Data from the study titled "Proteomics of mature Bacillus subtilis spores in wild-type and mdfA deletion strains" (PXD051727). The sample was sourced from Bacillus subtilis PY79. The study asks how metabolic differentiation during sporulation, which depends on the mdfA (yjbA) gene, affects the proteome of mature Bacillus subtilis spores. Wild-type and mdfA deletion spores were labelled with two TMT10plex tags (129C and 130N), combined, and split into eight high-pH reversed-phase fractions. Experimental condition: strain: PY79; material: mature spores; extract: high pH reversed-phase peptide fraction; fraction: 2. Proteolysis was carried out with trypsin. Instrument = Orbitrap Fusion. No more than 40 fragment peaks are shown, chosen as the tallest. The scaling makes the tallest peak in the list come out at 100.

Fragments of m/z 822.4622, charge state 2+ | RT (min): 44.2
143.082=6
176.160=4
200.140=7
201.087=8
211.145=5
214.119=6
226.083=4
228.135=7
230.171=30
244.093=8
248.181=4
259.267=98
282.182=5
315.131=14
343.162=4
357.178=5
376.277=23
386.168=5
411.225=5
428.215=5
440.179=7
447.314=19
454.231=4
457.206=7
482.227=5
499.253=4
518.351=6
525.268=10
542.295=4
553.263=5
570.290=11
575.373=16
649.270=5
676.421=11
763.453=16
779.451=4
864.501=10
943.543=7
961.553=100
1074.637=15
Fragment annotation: 376.277 -> y1 +K(+229.16), 447.314 -> y2 +A, 518.351 -> y3 +A, 575.373 -> y4 +G, 676.421 -> y5 +T, 763.453 -> y6 +S, 864.501 -> y7 +T, 961.553 -> y8 +P, 1074.637 -> y9 +I, 143.082 -> b2 +AA, 214.119 -> b3 +A, 343.162 -> b4 +E, 457.206 -> b5 +N, 570.290 -> b6 +I, 943.543 -> y8-H2O, 440.179 -> b5-NH3, 553.263 -> b6-NH3, 542.295 -> a6, 200.140 -> internal-NI-CO, 201.087 -> internal-AE, 211.145 -> internal-IP, 226.083 -> internal-EN-H2O, 228.135 -> internal-NI, 244.093 -> internal-EN, 315.131 -> internal-AEN, 357.178 -> internal-ENI, 386.168 -> internal-AAEN, 428.215 -> internal-AENI, 230.171 -> tag ion
Rank 1: AAAENIIPTSTGAAK(+229.16) [0.99]
Modifications: a TMT 6/10/11-plex tag on K15; Theoretical neutral mass: 1642.9093 Da; Explained intensity: 72%; Backbone bonds with an ion: 13 of 14; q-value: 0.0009; Taxon: Bacillus subtilis; Neutral mass: 1642.910 Da; Residues whose order the peaks leave open: none